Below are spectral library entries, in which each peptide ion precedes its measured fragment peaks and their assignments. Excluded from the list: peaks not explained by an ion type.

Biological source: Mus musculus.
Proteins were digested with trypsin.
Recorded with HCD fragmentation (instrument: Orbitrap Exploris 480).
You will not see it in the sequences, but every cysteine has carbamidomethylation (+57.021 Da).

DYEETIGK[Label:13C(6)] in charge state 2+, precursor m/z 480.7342
135.123 35 <y1-H2O>
136.076 96 <immonium Y>
136.107 13 <y1-NH3>
153.134 30 <y1>
210.156 26 <y2>
251.103 100 <a2>
323.240 10 <y3>
424.290 11 <y4>
553.331 17 <y5>
664.359 14 <y6-H2O>
Confidence in the match: 0.99